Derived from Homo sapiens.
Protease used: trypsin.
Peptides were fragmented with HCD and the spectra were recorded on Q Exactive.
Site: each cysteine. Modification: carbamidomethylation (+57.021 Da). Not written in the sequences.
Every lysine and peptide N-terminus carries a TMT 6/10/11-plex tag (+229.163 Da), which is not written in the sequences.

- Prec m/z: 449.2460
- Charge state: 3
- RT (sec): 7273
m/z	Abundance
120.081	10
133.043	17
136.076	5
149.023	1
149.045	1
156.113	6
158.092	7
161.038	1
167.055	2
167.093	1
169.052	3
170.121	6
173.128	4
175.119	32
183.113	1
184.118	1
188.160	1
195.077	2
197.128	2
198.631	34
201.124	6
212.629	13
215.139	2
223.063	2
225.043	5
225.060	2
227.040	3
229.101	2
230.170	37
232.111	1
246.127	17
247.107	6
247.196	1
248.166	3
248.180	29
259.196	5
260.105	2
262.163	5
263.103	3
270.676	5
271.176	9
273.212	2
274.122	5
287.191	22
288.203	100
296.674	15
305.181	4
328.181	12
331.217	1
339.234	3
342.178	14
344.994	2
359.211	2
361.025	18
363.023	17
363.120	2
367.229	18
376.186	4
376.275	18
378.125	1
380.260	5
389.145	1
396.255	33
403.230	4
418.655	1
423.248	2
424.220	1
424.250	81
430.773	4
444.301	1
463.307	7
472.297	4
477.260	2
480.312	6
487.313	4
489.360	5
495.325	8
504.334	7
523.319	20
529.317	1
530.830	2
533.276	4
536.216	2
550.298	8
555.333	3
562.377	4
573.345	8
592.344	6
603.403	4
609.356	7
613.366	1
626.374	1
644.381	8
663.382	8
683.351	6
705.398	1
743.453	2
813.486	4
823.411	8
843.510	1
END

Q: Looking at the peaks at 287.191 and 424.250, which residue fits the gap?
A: Spacing 137.059 -> histidine (H), residue mass 137.059.

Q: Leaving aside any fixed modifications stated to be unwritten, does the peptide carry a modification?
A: No, none to report.

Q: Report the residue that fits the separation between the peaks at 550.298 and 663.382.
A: Measured gap 113.084 versus residue mass 113.084: a match to leucine or isoleucine (L/I).

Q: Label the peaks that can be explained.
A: 175.12 y1, 288.20 y2, 403.23 y3, 550.30 y4, 663.38 y5, 823.41 y6, 287.19 b1, 424.25 b2, 212.63 b2++, 523.32 b3, 262.16 b3++, 683.35 b4, 342.18 b4++, 158.09 y1-NH3, 271.18 y2-NH3, 533.28 y4-NH3, 259.20 a1, 396.26 a2, 495.33 a3, 232.11 internal-VC-CO, 246.13 internal-CI-CO, 260.11 internal-VC, 263.10 internal-FD, 274.12 internal-CI, 376.19 internal-IFD, 536.22 internal-CIFD, 120.08 immonium F, 133.04 immonium C(cam), 230.17 tag ion

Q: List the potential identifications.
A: GHVCIFDIR
Certainty: almost certain

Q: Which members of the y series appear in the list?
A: y1, y2, y3, y4, y5 and y6.

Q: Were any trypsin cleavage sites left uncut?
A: No.